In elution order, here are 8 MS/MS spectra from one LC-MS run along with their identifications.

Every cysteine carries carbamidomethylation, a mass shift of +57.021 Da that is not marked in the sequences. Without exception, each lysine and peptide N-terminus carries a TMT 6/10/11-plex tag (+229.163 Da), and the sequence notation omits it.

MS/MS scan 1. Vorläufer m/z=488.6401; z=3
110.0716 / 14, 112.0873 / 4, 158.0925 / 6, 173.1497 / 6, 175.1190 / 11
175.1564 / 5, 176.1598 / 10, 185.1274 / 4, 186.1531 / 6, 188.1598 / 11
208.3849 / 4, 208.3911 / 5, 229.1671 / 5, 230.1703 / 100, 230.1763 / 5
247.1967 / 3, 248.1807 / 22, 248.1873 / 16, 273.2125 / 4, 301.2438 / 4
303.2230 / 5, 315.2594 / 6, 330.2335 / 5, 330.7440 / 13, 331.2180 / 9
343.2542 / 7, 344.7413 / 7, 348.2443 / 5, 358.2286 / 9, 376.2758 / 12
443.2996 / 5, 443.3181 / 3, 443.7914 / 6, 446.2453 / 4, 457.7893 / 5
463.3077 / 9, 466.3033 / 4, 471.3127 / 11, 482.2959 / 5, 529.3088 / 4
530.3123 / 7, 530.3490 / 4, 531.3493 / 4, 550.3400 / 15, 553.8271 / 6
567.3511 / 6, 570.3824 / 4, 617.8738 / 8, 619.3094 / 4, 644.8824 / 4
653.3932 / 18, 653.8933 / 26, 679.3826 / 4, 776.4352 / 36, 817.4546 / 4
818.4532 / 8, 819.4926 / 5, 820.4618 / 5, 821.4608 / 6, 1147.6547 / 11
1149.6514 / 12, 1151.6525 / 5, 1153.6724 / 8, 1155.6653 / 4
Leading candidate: TKPESSK
Match confidence: 0.99
Theoretical neutral mass: 1462.8964 Da
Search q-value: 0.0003
Protein match: Shootin-1 (SHTN1, A0MZ66)
Observed mass: 1462.898 Da
Order not shown by the fragments: none
Fragment matches:
110.0716 / 14 n/a, 112.0873 / 4 n/a, 158.0925 / 6 n/a, 173.1497 / 6 n/a, 175.1190 / 11 n/a
175.1564 / 5 n/a, 176.1598 / 10 n/a, 185.1274 / 4 n/a, 186.1531 / 6 n/a, 188.1598 / 11 n/a
208.3849 / 4 n/a, 208.3911 / 5 n/a, 229.1671 / 5 n/a, 230.1703 / 100 tag ion, 230.1763 / 5 n/a
247.1967 / 3 n/a, 248.1807 / 22 n/a, 248.1873 / 16 n/a, 273.2125 / 4 n/a, 301.2438 / 4 n/a
303.2230 / 5 a1, 315.2594 / 6 n/a, 330.2335 / 5 n/a, 330.7440 / 13 n/a, 331.2180 / 9 b1
343.2542 / 7 n/a, 344.7413 / 7 b2^2, 348.2443 / 5 n/a, 358.2286 / 9 n/a, 376.2758 / 12 y1
443.2996 / 5 n/a, 443.3181 / 3 n/a, 443.7914 / 6 n/a, 446.2453 / 4 n/a, 457.7893 / 5 b4^2
463.3077 / 9 y2, 466.3033 / 4 n/a, 471.3127 / 11 n/a, 482.2959 / 5 n/a, 529.3088 / 4 n/a
530.3123 / 7 n/a, 530.3490 / 4 n/a, 531.3493 / 4 n/a, 550.3400 / 15 y3, 553.8271 / 6 n/a
567.3511 / 6 y6^2, 570.3824 / 4 n/a, 617.8738 / 8 n/a, 619.3094 / 4 n/a, 644.8824 / 4 n/a
653.3932 / 18 n/a, 653.8933 / 26 n/a, 679.3826 / 4 y4, 776.4352 / 36 y5, 817.4546 / 4 n/a
818.4532 / 8 n/a, 819.4926 / 5 n/a, 820.4618 / 5 n/a, 821.4608 / 6 n/a, 1147.6547 / 11 n/a
1149.6514 / 12 n/a, 1151.6525 / 5 n/a, 1153.6724 / 8 n/a, 1155.6653 / 4 n/a

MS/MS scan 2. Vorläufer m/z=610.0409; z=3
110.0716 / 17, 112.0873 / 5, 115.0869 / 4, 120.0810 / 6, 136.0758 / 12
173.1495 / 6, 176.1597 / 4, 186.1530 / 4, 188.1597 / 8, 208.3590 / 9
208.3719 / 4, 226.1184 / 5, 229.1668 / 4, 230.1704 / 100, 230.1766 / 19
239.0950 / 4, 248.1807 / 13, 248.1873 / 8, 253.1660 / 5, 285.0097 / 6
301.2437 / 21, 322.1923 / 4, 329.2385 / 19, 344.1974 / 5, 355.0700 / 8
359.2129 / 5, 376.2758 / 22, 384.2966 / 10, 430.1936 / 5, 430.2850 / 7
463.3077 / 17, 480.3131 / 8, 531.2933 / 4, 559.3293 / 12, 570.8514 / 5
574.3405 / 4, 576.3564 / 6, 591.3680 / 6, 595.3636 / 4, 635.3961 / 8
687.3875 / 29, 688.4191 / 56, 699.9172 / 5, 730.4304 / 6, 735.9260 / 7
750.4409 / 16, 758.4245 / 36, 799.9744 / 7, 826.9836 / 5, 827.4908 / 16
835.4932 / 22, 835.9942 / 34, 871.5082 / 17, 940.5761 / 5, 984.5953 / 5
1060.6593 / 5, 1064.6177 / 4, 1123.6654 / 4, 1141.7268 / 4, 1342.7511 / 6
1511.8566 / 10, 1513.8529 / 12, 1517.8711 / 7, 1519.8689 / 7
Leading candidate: VTEQALLRPQSK
Match confidence: 0.99
Theoretical neutral mass: 1827.0984 Da
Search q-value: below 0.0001
Protein match: Pleckstrin homology domain-containing family A member 1 (PLEKHA1, Q9HB21)
Observed mass: 1827.101 Da
Order not shown by the fragments: none
Fragment matches:
110.0716 / 17 n/a, 112.0873 / 5 R-NH3 immonium, 115.0869 / 4 n/a, 120.0810 / 6 n/a, 136.0758 / 12 n/a
173.1495 / 6 n/a, 176.1597 / 4 n/a, 186.1530 / 4 n/a, 188.1597 / 8 n/a, 208.3590 / 9 n/a
208.3719 / 4 n/a, 226.1184 / 5 internal PQ, 229.1668 / 4 n/a, 230.1704 / 100 tag ion, 230.1766 / 19 n/a
239.0950 / 4 n/a, 248.1807 / 13 n/a, 248.1873 / 8 n/a, 253.1660 / 5 n/a, 285.0097 / 6 n/a
301.2437 / 21 a1, 322.1923 / 4 n/a, 329.2385 / 19 b1, 344.1974 / 5 n/a, 355.0700 / 8 n/a
359.2129 / 5 n/a, 376.2758 / 22 y1, 384.2966 / 10 n/a, 430.1936 / 5 internal TEQA, 430.2850 / 7 b2
463.3077 / 17 y2, 480.3131 / 8 n/a, 531.2933 / 4 n/a, 559.3293 / 12 b3, 570.8514 / 5 b8^2
574.3405 / 4 y3-NH3, 576.3564 / 6 n/a, 591.3680 / 6 y3, 595.3636 / 4 n/a, 635.3961 / 8 y9^2
687.3875 / 29 b4, 688.4191 / 56 y4, 699.9172 / 5 y10^2, 730.4304 / 6 a5, 735.9260 / 7 n/a
750.4409 / 16 y11^2, 758.4245 / 36 b5, 799.9744 / 7 n/a, 826.9836 / 5 n/a, 827.4908 / 16 y5-NH3
835.4932 / 22 n/a, 835.9942 / 34 n/a, 871.5082 / 17 b6, 940.5761 / 5 y6-NH3, 984.5953 / 5 b7
1060.6593 / 5 n/a, 1064.6177 / 4 n/a, 1123.6654 / 4 b8-NH3, 1141.7268 / 4 y8, 1342.7511 / 6 n/a
1511.8566 / 10 n/a, 1513.8529 / 12 n/a, 1517.8711 / 7 n/a, 1519.8689 / 7 n/a

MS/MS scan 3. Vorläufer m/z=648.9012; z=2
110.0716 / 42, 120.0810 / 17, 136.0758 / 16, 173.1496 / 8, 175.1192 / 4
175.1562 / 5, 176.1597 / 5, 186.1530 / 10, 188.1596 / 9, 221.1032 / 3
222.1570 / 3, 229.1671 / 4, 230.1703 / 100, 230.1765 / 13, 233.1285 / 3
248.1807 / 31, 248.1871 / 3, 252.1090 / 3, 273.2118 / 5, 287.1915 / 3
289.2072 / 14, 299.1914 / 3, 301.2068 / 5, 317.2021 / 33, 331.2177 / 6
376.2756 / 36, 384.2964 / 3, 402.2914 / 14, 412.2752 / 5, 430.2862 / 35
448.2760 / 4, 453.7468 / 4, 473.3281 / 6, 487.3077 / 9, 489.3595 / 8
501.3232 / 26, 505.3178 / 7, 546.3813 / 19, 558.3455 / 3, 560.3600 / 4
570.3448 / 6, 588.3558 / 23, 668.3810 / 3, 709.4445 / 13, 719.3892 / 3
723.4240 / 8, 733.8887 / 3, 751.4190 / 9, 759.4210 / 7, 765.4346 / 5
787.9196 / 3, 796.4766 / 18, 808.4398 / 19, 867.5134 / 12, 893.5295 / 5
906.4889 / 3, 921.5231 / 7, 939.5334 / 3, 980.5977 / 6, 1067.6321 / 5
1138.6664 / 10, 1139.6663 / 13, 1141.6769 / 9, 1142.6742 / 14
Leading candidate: SLASYGLK
Match confidence: 0.99
Theoretical neutral mass: 1295.7855 Da
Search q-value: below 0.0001
Protein match: Protein DDI1 homolog 2 (DDI2, Q5TDH0)
Observed mass: 1295.788 Da
Order not shown by the fragments: none
Fragment matches:
110.0716 / 42 n/a, 120.0810 / 17 n/a, 136.0758 / 16 Y immonium, 173.1496 / 8 n/a, 175.1192 / 4 n/a
175.1562 / 5 n/a, 176.1597 / 5 n/a, 186.1530 / 10 n/a, 188.1596 / 9 n/a, 221.1032 / 3 n/a
222.1570 / 3 n/a, 229.1671 / 4 n/a, 230.1703 / 100 tag ion, 230.1765 / 13 n/a, 233.1285 / 3 n/a
248.1807 / 31 n/a, 248.1871 / 3 n/a, 252.1090 / 3 n/a, 273.2118 / 5 n/a, 287.1915 / 3 n/a
289.2072 / 14 a1, 299.1914 / 3 n/a, 301.2068 / 5 n/a, 317.2021 / 33 b1, 331.2177 / 6 n/a
376.2756 / 36 y1, 384.2964 / 3 n/a, 402.2914 / 14 a2, 412.2752 / 5 b2-H2O, 430.2862 / 35 b2
448.2760 / 4 n/a, 453.7468 / 4 n/a, 473.3281 / 6 a3, 487.3077 / 9 n/a, 489.3595 / 8 y2
501.3232 / 26 b3, 505.3178 / 7 n/a, 546.3813 / 19 y3, 558.3455 / 3 n/a, 560.3600 / 4 a4
570.3448 / 6 b4-H2O, 588.3558 / 23 b4, 668.3810 / 3 n/a, 709.4445 / 13 y4, 719.3892 / 3 n/a
723.4240 / 8 a5, 733.8887 / 3 n/a, 751.4190 / 9 b5, 759.4210 / 7 n/a, 765.4346 / 5 n/a
787.9196 / 3 n/a, 796.4766 / 18 y5, 808.4398 / 19 b6, 867.5134 / 12 y6, 893.5295 / 5 a7
906.4889 / 3 n/a, 921.5231 / 7 b7, 939.5334 / 3 n/a, 980.5977 / 6 y7, 1067.6321 / 5 n/a
1138.6664 / 10 n/a, 1139.6663 / 13 n/a, 1141.6769 / 9 n/a, 1142.6742 / 14 n/a

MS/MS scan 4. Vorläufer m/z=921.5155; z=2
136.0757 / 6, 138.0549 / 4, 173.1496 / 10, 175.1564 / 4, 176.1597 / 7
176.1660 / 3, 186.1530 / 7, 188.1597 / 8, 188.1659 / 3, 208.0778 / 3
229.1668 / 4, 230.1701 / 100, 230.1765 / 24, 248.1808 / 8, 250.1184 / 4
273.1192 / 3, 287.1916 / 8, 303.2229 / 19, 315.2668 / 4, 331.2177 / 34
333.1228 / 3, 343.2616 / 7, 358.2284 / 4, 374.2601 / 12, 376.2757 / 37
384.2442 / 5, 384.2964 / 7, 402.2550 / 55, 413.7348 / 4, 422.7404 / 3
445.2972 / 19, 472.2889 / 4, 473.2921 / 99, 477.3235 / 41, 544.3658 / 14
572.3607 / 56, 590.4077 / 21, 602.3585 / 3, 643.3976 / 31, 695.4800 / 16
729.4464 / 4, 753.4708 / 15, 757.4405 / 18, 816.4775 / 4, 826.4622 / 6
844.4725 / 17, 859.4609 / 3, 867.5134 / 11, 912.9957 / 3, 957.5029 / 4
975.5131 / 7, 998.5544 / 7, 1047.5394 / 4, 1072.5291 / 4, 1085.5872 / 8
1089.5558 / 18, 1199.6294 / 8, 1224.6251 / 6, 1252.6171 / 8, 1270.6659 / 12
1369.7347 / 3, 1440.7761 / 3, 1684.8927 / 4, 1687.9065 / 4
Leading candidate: TAAVANSMNYLTK
Match confidence: 0.99
Theoretical neutral mass: 1841.0123 Da
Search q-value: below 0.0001
Protein match: UDP-glucose:glycoprotein glucosyltransferase 1 (UGGT1, Q9NYU2)
Observed mass: 1841.016 Da
Order not shown by the fragments: none
Fragment matches:
136.0757 / 6 Y immonium, 138.0549 / 4 n/a, 173.1496 / 10 n/a, 175.1564 / 4 n/a, 176.1597 / 7 n/a
176.1660 / 3 n/a, 186.1530 / 7 n/a, 188.1597 / 8 n/a, 188.1659 / 3 n/a, 208.0778 / 3 n/a
229.1668 / 4 n/a, 230.1701 / 100 tag ion, 230.1765 / 24 n/a, 248.1808 / 8 n/a, 250.1184 / 4 n/a
273.1192 / 3 internal ANS, 287.1916 / 8 n/a, 303.2229 / 19 a1, 315.2668 / 4 n/a, 331.2177 / 34 b1
333.1228 / 3 internal NSM, 343.2616 / 7 n/a, 358.2284 / 4 n/a, 374.2601 / 12 a2, 376.2757 / 37 y1
384.2442 / 5 b2-H2O, 384.2964 / 7 n/a, 402.2550 / 55 b2, 413.7348 / 4 n/a, 422.7404 / 3 n/a
445.2972 / 19 a3, 472.2889 / 4 n/a, 473.2921 / 99 b3, 477.3235 / 41 y2, 544.3658 / 14 a4
572.3607 / 56 b4, 590.4077 / 21 y3, 602.3585 / 3 n/a, 643.3976 / 31 b5, 695.4800 / 16 n/a
729.4464 / 4 a6, 753.4708 / 15 y4, 757.4405 / 18 b6, 816.4775 / 4 a7, 826.4622 / 6 b7-H2O
844.4725 / 17 b7, 859.4609 / 3 n/a, 867.5134 / 11 y5, 912.9957 / 3 prec-NH3^2, 957.5029 / 4 b8-H2O
975.5131 / 7 b8, 998.5544 / 7 y6, 1047.5394 / 4 n/a, 1072.5291 / 4 b9-NH3, 1085.5872 / 8 y7
1089.5558 / 18 b9, 1199.6294 / 8 y8, 1224.6251 / 6 a10, 1252.6171 / 8 b10, 1270.6659 / 12 y9
1369.7347 / 3 y10, 1440.7761 / 3 y11, 1684.8927 / 4 n/a, 1687.9065 / 4 n/a

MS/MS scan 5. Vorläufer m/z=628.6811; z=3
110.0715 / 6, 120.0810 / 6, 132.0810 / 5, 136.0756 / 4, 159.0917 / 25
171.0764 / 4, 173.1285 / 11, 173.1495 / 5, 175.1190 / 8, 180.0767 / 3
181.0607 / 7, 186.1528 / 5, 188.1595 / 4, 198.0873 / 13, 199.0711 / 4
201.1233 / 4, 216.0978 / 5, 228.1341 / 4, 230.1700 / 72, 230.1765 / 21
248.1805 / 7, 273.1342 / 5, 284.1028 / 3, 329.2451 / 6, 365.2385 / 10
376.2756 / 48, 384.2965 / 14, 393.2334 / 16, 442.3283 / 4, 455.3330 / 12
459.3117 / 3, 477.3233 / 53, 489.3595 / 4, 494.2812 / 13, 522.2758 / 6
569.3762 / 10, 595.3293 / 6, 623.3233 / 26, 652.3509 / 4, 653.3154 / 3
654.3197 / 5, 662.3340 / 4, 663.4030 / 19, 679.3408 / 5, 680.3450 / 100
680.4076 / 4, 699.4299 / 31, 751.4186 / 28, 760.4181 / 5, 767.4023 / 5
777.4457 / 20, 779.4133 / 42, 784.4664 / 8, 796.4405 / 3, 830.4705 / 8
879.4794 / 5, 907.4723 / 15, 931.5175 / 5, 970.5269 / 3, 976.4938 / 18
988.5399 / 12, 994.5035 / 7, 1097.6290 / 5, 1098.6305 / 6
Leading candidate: YTEGVQSLNWTK
Match confidence: 0.99
Theoretical neutral mass: 1883.0195 Da
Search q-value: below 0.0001
Protein match: FACT complex subunit SPT16 (SUPT16H, Q9Y5B9)
Observed mass: 1883.021 Da
Order not shown by the fragments: none
Fragment matches:
110.0715 / 6 n/a, 120.0810 / 6 n/a, 132.0810 / 5 n/a, 136.0756 / 4 Y immonium, 159.0917 / 25 W immonium
171.0764 / 4 n/a, 173.1285 / 11 internal SL-CO, 173.1495 / 5 n/a, 175.1190 / 8 n/a, 180.0767 / 3 n/a
181.0607 / 7 n/a, 186.1528 / 5 n/a, 188.1595 / 4 n/a, 198.0873 / 13 internal QS-H2O, 199.0711 / 4 n/a
201.1233 / 4 internal SL, 216.0978 / 5 internal QS, 228.1341 / 4 internal VQ, 230.1700 / 72 tag ion, 230.1765 / 21 n/a
248.1805 / 7 n/a, 273.1342 / 5 n/a, 284.1028 / 3 n/a, 329.2451 / 6 n/a, 365.2385 / 10 a1
376.2756 / 48 y1, 384.2965 / 14 n/a, 393.2334 / 16 b1, 442.3283 / 4 n/a, 455.3330 / 12 n/a
459.3117 / 3 y2-H2O, 477.3233 / 53 y2, 489.3595 / 4 n/a, 494.2812 / 13 b2, 522.2758 / 6 n/a
569.3762 / 10 n/a, 595.3293 / 6 a3, 623.3233 / 26 b3, 652.3509 / 4 a4, 653.3154 / 3 n/a
654.3197 / 5 n/a, 662.3340 / 4 b4-H2O, 663.4030 / 19 y3, 679.3408 / 5 n/a, 680.3450 / 100 b4
680.4076 / 4 n/a, 699.4299 / 31 n/a, 751.4186 / 28 a5, 760.4181 / 5 y4-NH3, 767.4023 / 5 n/a
777.4457 / 20 y4, 779.4133 / 42 b5, 784.4664 / 8 n/a, 796.4405 / 3 n/a, 830.4705 / 8 n/a
879.4794 / 5 a6, 907.4723 / 15 b6, 931.5175 / 5 n/a, 970.5269 / 3 n/a, 976.4938 / 18 b7-H2O
988.5399 / 12 n/a, 994.5035 / 7 b7, 1097.6290 / 5 n/a, 1098.6305 / 6 n/a

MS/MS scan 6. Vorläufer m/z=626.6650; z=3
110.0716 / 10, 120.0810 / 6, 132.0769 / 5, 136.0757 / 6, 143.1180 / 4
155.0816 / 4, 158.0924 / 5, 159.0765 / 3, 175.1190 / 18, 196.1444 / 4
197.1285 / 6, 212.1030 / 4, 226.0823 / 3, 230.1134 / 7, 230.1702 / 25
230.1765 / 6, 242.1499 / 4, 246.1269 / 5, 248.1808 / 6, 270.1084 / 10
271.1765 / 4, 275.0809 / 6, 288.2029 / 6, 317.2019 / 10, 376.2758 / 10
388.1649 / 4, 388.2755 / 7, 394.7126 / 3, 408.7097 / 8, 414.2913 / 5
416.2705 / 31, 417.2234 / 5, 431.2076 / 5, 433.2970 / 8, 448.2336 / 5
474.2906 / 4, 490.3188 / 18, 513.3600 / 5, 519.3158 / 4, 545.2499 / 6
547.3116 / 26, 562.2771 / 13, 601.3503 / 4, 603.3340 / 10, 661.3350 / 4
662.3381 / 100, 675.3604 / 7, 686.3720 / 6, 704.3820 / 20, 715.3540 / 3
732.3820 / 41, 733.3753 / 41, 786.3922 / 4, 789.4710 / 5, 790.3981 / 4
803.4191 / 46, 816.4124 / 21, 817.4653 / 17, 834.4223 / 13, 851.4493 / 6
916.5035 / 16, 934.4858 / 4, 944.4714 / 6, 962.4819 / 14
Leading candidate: SVMDATQIAGLNCLR
Match confidence: 0.99
Theoretical neutral mass: 1876.9702 Da
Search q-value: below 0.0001
Protein match: Heat shock 70 kDa protein 4 (HSPA4, P34932)
Observed mass: 1876.973 Da
Order not shown by the fragments: none
Fragment matches:
110.0716 / 10 n/a, 120.0810 / 6 n/a, 132.0769 / 5 n/a, 136.0757 / 6 n/a, 143.1180 / 4 n/a
155.0816 / 4 n/a, 158.0924 / 5 y1-NH3, 159.0765 / 3 n/a, 175.1190 / 18 y1, 196.1444 / 4 n/a
197.1285 / 6 n/a, 212.1030 / 4 internal TQ-H2O, 226.0823 / 3 n/a, 230.1134 / 7 internal TQ, 230.1702 / 25 tag ion
230.1765 / 6 n/a, 242.1499 / 4 internal QI, 246.1269 / 5 n/a, 248.1808 / 6 n/a, 270.1084 / 10 n/a
271.1765 / 4 y2-NH3, 275.0809 / 6 internal NC, 288.2029 / 6 y2, 317.2019 / 10 b1, 376.2758 / 10 n/a
388.1649 / 4 internal LNC, 388.2755 / 7 a2, 394.7126 / 3 n/a, 408.7097 / 8 n/a, 414.2913 / 5 n/a
416.2705 / 31 b2, 417.2234 / 5 n/a, 431.2076 / 5 y3-NH3, 433.2970 / 8 n/a, 448.2336 / 5 y3
474.2906 / 4 n/a, 490.3188 / 18 n/a, 513.3600 / 5 n/a, 519.3158 / 4 a3, 545.2499 / 6 y4-NH3
547.3116 / 26 b3, 562.2771 / 13 y4, 601.3503 / 4 n/a, 603.3340 / 10 n/a, 661.3350 / 4 n/a
662.3381 / 100 b4, 675.3604 / 7 y5, 686.3720 / 6 n/a, 704.3820 / 20 n/a, 715.3540 / 3 n/a
732.3820 / 41 y6, 733.3753 / 41 b5, 786.3922 / 4 y7-NH3, 789.4710 / 5 n/a, 790.3981 / 4 n/a
803.4191 / 46 y7, 816.4124 / 21 b6-H2O, 817.4653 / 17 n/a, 834.4223 / 13 b6, 851.4493 / 6 n/a
916.5035 / 16 y8, 934.4858 / 4 a7, 944.4714 / 6 b7-H2O, 962.4819 / 14 b7

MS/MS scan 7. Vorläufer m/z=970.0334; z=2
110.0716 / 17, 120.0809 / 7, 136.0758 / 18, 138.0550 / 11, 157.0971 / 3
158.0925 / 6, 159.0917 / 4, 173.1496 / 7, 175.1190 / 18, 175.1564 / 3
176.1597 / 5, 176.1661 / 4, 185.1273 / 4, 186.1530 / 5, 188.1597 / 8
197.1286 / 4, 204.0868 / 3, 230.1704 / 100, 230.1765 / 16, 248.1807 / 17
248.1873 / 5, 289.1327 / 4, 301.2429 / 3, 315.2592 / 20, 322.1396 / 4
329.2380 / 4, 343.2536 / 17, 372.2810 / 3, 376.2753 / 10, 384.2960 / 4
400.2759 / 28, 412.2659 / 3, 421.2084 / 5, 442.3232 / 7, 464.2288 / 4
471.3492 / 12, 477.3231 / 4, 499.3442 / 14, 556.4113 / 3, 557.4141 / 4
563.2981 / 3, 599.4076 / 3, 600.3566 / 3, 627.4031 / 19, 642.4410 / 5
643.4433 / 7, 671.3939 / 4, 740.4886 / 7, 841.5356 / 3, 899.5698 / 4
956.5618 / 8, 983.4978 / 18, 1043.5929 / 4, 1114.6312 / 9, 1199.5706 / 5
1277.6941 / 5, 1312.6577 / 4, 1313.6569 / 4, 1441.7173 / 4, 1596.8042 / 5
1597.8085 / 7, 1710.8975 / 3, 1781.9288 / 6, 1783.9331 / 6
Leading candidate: IGVQLTDSAYVVASMR
Match confidence: 0.99
Theoretical neutral mass: 1938.0447 Da
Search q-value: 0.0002
Protein match: Phosphoenolpyruvate carboxykinase [GTP], mitochondrial (PCK2, Q16822)
Observed mass: 1938.052 Da
Order not shown by the fragments: A13-M15
Fragment matches:
110.0716 / 17 n/a, 120.0809 / 7 n/a, 136.0758 / 18 Y immonium, 138.0550 / 11 n/a, 157.0971 / 3 internal GV
158.0925 / 6 y1-NH3, 159.0917 / 4 n/a, 173.1496 / 7 n/a, 175.1190 / 18 y1, 175.1564 / 3 n/a
176.1597 / 5 n/a, 176.1661 / 4 n/a, 185.1273 / 4 n/a, 186.1530 / 5 n/a, 188.1597 / 8 n/a
197.1286 / 4 n/a, 204.0868 / 3 n/a, 230.1704 / 100 tag ion, 230.1765 / 16 n/a, 248.1807 / 17 n/a
248.1873 / 5 n/a, 289.1327 / 4 y2-NH3, 301.2429 / 3 n/a, 315.2592 / 20 a1, 322.1396 / 4 internal SAY
329.2380 / 4 n/a, 343.2536 / 17 b1, 372.2810 / 3 a2, 376.2753 / 10 n/a, 384.2960 / 4 n/a
400.2759 / 28 b2, 412.2659 / 3 n/a, 421.2084 / 5 internal SAYV, 442.3232 / 7 n/a, 464.2288 / 4 y4
471.3492 / 12 a3, 477.3231 / 4 n/a, 499.3442 / 14 b3, 556.4113 / 3 n/a, 557.4141 / 4 n/a
563.2981 / 3 y5, 599.4076 / 3 a4, 600.3566 / 3 n/a, 627.4031 / 19 b4, 642.4410 / 5 n/a
643.4433 / 7 n/a, 671.3939 / 4 n/a, 740.4886 / 7 b5, 841.5356 / 3 b6, 899.5698 / 4 n/a
956.5618 / 8 b7, 983.4978 / 18 y9, 1043.5929 / 4 b8, 1114.6312 / 9 b9, 1199.5706 / 5 y11
1277.6941 / 5 b10, 1312.6577 / 4 y12, 1313.6569 / 4 y12 isotope, 1441.7173 / 4 n/a, 1596.8042 / 5 y15
1597.8085 / 7 y15 isotope, 1710.8975 / 3 n/a, 1781.9288 / 6 n/a, 1783.9331 / 6 n/a

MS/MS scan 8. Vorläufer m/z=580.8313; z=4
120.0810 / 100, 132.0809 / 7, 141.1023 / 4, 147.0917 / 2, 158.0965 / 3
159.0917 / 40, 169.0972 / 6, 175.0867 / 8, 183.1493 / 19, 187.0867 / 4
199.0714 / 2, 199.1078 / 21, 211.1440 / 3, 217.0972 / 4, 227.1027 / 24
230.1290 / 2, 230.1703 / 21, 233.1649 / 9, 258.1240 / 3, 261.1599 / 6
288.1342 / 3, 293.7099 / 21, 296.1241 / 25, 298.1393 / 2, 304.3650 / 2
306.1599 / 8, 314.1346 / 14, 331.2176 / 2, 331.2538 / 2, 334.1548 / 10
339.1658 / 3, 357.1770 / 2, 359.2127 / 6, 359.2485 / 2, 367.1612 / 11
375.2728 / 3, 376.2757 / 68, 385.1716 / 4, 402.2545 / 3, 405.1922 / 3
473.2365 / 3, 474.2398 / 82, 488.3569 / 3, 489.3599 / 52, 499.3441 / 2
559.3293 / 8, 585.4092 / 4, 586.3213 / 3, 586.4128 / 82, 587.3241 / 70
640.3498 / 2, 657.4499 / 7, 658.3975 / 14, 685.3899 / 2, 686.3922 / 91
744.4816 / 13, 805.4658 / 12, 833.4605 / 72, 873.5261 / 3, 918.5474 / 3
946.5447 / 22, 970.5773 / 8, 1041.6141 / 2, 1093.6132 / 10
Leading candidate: EDLVFIFWAPESAPLK
Match confidence: 0.99
Theoretical neutral mass: 2319.2921 Da
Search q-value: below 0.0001
Observed mass: 2319.296 Da
Order not shown by the fragments: none
Fragment matches:
120.0810 / 100 F immonium, 132.0809 / 7 n/a, 141.1023 / 4 internal AP-CO, 147.0917 / 2 n/a, 158.0965 / 3 n/a
159.0917 / 40 W immonium, 169.0972 / 6 internal AP, 175.0867 / 8 n/a, 183.1493 / 19 internal PL-CO, 187.0867 / 4 n/a
199.0714 / 2 n/a, 199.1078 / 21 internal PE-CO, 211.1440 / 3 internal PL, 217.0972 / 4 n/a, 227.1027 / 24 internal PE
230.1290 / 2 internal WA-CO, 230.1703 / 21 tag ion, 233.1649 / 9 internal FI-CO, 258.1240 / 3 internal WA, 261.1599 / 6 internal FI
288.1342 / 3 n/a, 293.7099 / 21 y3^2, 296.1241 / 25 internal PES-H2O, 298.1393 / 2 internal APE, 304.3650 / 2 n/a
306.1599 / 8 internal FW-CO, 314.1346 / 14 internal PES, 331.2176 / 2 a1, 331.2538 / 2 n/a, 334.1548 / 10 internal FW
339.1658 / 3 n/a, 357.1770 / 2 n/a, 359.2127 / 6 b1, 359.2485 / 2 y1-NH3, 367.1612 / 11 n/a
375.2728 / 3 n/a, 376.2757 / 68 y1, 385.1716 / 4 internal APES, 402.2545 / 3 n/a, 405.1922 / 3 internal FWA
473.2365 / 3 n/a, 474.2398 / 82 b2, 488.3569 / 3 n/a, 489.3599 / 52 y2, 499.3441 / 2 n/a
559.3293 / 8 a3, 585.4092 / 4 n/a, 586.3213 / 3 n/a, 586.4128 / 82 y3, 587.3241 / 70 b3
640.3498 / 2 n/a, 657.4499 / 7 y4, 658.3975 / 14 a4, 685.3899 / 2 n/a, 686.3922 / 91 b4
744.4816 / 13 y5, 805.4658 / 12 a5, 833.4605 / 72 b5, 873.5261 / 3 y6, 918.5474 / 3 a6
946.5447 / 22 b6, 970.5773 / 8 y7, 1041.6141 / 2 y8, 1093.6132 / 10 b7

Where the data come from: The sample under study is from Homo sapiens. The digestion used trypsin. Instrument: Q Exactive HF; fragmentation: HCD.